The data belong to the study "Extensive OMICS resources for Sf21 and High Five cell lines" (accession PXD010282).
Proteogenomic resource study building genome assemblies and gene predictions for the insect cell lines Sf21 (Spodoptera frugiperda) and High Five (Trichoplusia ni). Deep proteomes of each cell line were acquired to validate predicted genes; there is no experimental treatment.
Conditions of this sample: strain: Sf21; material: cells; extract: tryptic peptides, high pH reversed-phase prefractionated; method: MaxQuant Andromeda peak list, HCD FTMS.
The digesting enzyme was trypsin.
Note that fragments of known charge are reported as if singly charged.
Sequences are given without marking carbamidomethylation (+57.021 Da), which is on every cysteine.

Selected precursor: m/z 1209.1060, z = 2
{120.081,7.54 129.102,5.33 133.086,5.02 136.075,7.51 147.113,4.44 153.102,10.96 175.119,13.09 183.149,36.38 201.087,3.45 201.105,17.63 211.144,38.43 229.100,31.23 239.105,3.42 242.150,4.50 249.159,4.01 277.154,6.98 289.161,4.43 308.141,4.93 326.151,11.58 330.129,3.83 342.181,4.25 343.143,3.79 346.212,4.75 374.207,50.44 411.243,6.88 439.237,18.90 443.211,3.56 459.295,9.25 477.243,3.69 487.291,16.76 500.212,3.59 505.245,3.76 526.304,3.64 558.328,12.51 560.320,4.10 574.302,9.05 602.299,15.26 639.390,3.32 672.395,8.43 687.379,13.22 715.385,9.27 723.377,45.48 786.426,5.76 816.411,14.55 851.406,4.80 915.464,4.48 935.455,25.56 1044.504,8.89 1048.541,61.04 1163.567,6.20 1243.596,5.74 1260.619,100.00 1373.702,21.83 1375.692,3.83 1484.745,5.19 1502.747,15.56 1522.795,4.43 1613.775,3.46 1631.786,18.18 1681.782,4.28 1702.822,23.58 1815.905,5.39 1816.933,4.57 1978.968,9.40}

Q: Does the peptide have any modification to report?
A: No, there is none to report.

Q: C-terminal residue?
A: Arginine (R).

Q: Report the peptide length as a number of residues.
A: 21 residues in total.

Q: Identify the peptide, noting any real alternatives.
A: PMPIYLAEELPDLPDYSAINR 99%

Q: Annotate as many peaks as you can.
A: y_1 +R = 175.119; y_2 +N = 289.161; y_5 +SAI = 560.320; y_6 +Y = 723.377; y_8 +PD = 935.455; y_9 +L = 1048.541; y_10 +D = 1163.567; y_11 +P = 1260.619; y_12 +L = 1373.702; y_13 +E = 1502.747; y_14 +E = 1631.786; y_15 +A = 1702.822; y_16 +L = 1815.905; y_17 +Y = 1978.968; b_2 +PM = 229.100; b_3 +P = 326.151; b_4 +I = 439.237; b_5 +Y = 602.299; b_6 +L = 715.385; b_7 +A = 786.426; b_8 +E = 915.464; b_9 +E = 1044.504; y_11-NH3 = 1243.596; y_13-H2O = 1484.745; y_14-H2O = 1613.775; b_3-H2O = 308.141; a_2 = 201.105; a_4 = 411.243; a_5 = 574.302; int PI-CO = 183.149; int AE = 201.087; int PI = 211.144; int IY-CO = 249.159; int IY = 277.154; int AEE = 330.129; int MPI = 342.181; int PIY = 374.207; int LAEE = 443.211; int PIYL = 487.291; int MPIY = 505.245; int PIYLA = 558.328; immonium Y = 136.075

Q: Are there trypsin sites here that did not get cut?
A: None.